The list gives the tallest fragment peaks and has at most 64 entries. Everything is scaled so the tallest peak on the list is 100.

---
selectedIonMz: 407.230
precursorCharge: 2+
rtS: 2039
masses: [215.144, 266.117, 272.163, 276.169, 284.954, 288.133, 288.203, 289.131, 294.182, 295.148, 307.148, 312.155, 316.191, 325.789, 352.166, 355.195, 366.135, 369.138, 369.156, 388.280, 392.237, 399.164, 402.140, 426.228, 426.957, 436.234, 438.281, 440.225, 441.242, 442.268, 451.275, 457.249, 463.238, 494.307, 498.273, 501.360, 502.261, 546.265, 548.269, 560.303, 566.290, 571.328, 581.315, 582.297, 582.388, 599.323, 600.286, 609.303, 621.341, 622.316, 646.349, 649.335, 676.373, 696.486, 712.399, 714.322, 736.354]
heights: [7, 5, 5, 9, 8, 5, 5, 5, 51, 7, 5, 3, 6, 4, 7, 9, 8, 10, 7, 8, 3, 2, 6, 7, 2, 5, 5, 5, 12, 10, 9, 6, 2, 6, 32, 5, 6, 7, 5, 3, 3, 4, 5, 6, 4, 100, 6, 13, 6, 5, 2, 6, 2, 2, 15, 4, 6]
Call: TLTGFFK
Match probability: 99%
Runners-up: none
Cleavages seen: 5 of 6; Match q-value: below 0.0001; Protein match: DUF1176 domain-containing protein (BruAb1_1498, Q57C08); Residues: 277-283; Organism: Brucella abortus; Precursor neutral mass: 812.445 Da; Order not fixed by the main ion series: F6-K7
Annotated peaks: internal LTG = 272.163; y2 = 294.182; internal FF = 295.148; b3 = 316.191; internal GFF = 352.166; b4-H2O = 355.195; y3 = 441.242; y4 = 498.273; b5-H2O = 502.261; y5-H2O = 581.315; y5-NH3 = 582.297; y5 = 599.323; b6-H2O = 649.335; y6 = 712.399

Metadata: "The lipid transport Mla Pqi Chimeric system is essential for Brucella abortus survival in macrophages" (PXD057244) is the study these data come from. The biological material was derived from Brucella abortus. Sample details: material: cell lysate; extract: Strep-tag affinity pull-down of MpcA (MagStrep XT beads). Digest: trypsin. MS instrument: timsTOF Pro.